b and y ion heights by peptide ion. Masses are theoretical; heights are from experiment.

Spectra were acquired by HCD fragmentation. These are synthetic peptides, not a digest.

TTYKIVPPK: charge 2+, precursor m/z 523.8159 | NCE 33
341.218,10000 <y3>
244.166,3525 <y2>
706.413,2927 <b6>
607.345,1625 <b5>
844.529,1621 <y7>
203.103,1439 <b2>
681.466,1091 <y6>
440.287,887 <y4>
147.113,825 <y1>
422.768,712 <y7²⁺>
473.292,673 <y8²⁺>
553.371,663 <y5>
494.261,554 <b4>
803.466,498 <b7>
402.237,342 <b7²⁺>
366.166,201 <b3>
945.577,180 <y8>
353.710,94 <b6²⁺>

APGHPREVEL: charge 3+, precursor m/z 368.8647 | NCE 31
742.409,10000 <y6>
132.102,4304 <y1>
936.490,1780 <y8>
440.238,788 <y7²⁺>
517.275,668 <y9²⁺>
879.468,583 <y7>
169.097,578 <b2>
422.725,368 <b8²⁺>
645.357,336 <y5>
363.178,329 <b4>
468.749,231 <y8²⁺>
487.246,208 <b9²⁺>
844.442,199 <b8>
226.119,138 <b3>
308.669,128 <b6²⁺>

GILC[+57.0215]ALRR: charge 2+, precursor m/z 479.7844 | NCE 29
175.119,10000 <y1>
394.732,6885 <y6²⁺>
784.450,5190 <b7>
171.113,4924 <b2>
675.372,3259 <y5>
284.197,1965 <b3>
788.456,1722 <y6>
515.341,1720 <y4>
451.274,1691 <y7²⁺>
338.190,1429 <y5²⁺>
515.265,867 <b5>
444.304,833 <y3>
331.220,580 <y2>
628.349,291 <b6>
258.174,175 <y4²⁺>

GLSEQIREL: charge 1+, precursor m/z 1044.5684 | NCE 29
658.388,10000 <y5>
784.431,9844 <b7>
913.474,7529 <b8>
628.330,3945 <b6>
515.246,3347 <b5>
417.246,2957 <y3>
530.330,1898 <y4>
387.187,817 <b4>
258.145,681 <b3>

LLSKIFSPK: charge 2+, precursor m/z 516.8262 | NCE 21
806.477,10000 <y7>
403.742,4348 <y7²⁺>
227.175,3557 <b2>
460.284,2791 <y8²⁺>
591.350,1887 <y5>
789.487,1445 <b7>
331.198,1053 <y3>
478.266,887 <y4>
244.166,815 <y2>
702.455,779 <b6>
719.445,441 <y6>
314.207,397 <b3>
147.113,359 <y1>

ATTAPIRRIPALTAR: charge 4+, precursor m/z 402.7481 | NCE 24
479.300,10000 <y13³⁺>
512.983,4651 <y14³⁺>
445.617,739 <y12³⁺>
173.092,519 <b2>
421.938,202 <y11³⁺>
175.119,152 <y1>
460.288,76 <y4>
347.204,59 <y3>
628.378,47 <y6>
490.804,29 <b9²⁺>
631.391,24 <b12²⁺>
246.156,23 <y2>
574.849,22 <b11²⁺>
327.538,18 <b9³⁺>
632.404,18 <y11²⁺>
449.285,18 <y8²⁺>

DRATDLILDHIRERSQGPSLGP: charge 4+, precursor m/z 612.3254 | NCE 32
173.092,10000 <y2>
116.071,9775 <y1>
777.744,7764 <b21³⁺>
777.756,7764 <y21³⁺>
721.042,4385 <b19³⁺>
758.737,3918 <b20³⁺>
559.247,1605 <b5>
672.331,1168 <b6>
831.440,1028 <y15²⁺>
1013.526,686 <b9>
774.898,653 <y14²⁺>
774.910,653 <b13²⁺>
717.384,541 <y13²⁺>
659.680,368 <b17³⁺>
785.415,327 <b7>
887.982,177 <y16²⁺>
272.135,169 <b2>
632.338,164 <b11²⁺>
710.389,153 <b12²⁺>
575.796,150 <b10²⁺>
444.220,145 <b4>
286.176,135 <y3>
692.031,128 <b18³⁺>
640.673,87 <b16³⁺>
898.499,77 <b8>
648.855,67 <y12²⁺>
336.669,56 <b6²⁺>
507.267,49 <b9²⁺>
989.017,48 <b17²⁺>
568.976,41 <b14³⁺>
280.127,35 <b5²⁺>
393.211,33 <b7²⁺>
343.172,29 <b3>
597.987,29 <b15³⁺>

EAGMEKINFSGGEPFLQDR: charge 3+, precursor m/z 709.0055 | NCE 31
775.410,10000 <y6>
175.119,6143 <y1>
388.208,5981 <y6²⁺>
868.934,4092 <y15²⁺>
678.357,2234 <y5>
531.289,2224 <y4>
1018.495,1907 <y9>
961.474,1187 <y8>
418.204,1174 <y3>
1105.527,1085 <y10>
873.413,913 <b8>
962.965,896 <y17²⁺>
759.371,711 <b7>
904.452,660 <y7>
1366.639,574 <y12>
201.087,558 <b2>
258.108,538 <b3>
290.146,421 <y2>
1020.482,359 <b9>
804.412,349 <y14²⁺>
1350.599,321 <b13>
1107.514,296 <b10>
934.454,267 <y16²⁺>
389.149,240 <b4>
1479.723,223 <y13>

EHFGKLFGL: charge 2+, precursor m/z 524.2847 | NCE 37
267.109,10000 <b2>
189.123,2791 <y2>
414.177,2754 <b3>
132.102,2030 <y1>
634.392,1991 <y6>
459.763,1973 <y8²⁺>
781.461,1921 <y7>
336.192,1152 <y3>
577.371,614 <y5>
599.294,543 <b5>
712.378,505 <b6>
471.199,437 <b4>
458.737,293 <b8²⁺>
449.276,262 <y4>
916.468,174 <b8>
356.692,107 <b6²⁺>
859.446,97 <b7>

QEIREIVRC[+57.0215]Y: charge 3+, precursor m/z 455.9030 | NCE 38
597.281,10000 <y4>
554.800,4973 <y8²⁺>
498.213,3464 <y3>
619.322,2378 <y9²⁺>
710.365,2328 <y5>
342.112,2299 <y2>
839.408,1913 <y6>
182.081,1469 <y1>
656.336,464 <b5>
868.489,388 <b7>
592.814,330 <b9²⁺>
512.799,269 <b8²⁺>
258.108,257 <b2>
371.193,165 <b3>
434.748,124 <b7²⁺>
385.214,123 <b6²⁺>
264.150,120 <b4²⁺>

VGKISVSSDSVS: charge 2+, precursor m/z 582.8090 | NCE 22
530.288,10000 <b11²⁺>
960.500,8398 <b10>
480.753,8013 <b10²⁺>
584.377,6343 <b6>
581.241,3457 <y6>
205.118,2659 <y2>
873.468,1973 <b9>
485.308,1948 <b5>
671.409,1749 <b7>
398.276,1565 <b4>
1059.568,1477 <b11>
106.050,1335 <y1>
285.192,1284 <b3>
437.237,1248 <b9²⁺>
680.310,914 <y7>
494.209,827 <y5>
767.342,734 <y8>
758.441,707 <b8>
292.150,696 <y3>
1065.542,628 <y11>
880.426,499 <y9>
407.177,424 <y4>
1008.521,378 <y10>
157.097,339 <b2>
533.275,197 <y11²⁺>
504.764,152 <y10²⁺>

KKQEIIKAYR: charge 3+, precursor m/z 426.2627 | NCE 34
129.102,10000 <b2²⁺>
537.314,5972 <y4>
175.119,5527 <y1>
409.219,5151 <y3>
574.843,3098 <y9²⁺>
650.398,2001 <y5>
338.182,1135 <y2>
269.161,1044 <y4²⁺>
892.525,944 <y7>
510.795,916 <y8²⁺>
627.382,914 <b5>
763.482,634 <y6>
514.298,596 <b4>
325.703,591 <y5²⁺>
1020.584,546 <y8>
382.245,464 <y6²⁺>
740.466,379 <b6>
314.195,365 <b5²⁺>
385.256,364 <b3>
446.766,333 <y7²⁺>
257.197,313 <b2>
470.303,224 <b8²⁺>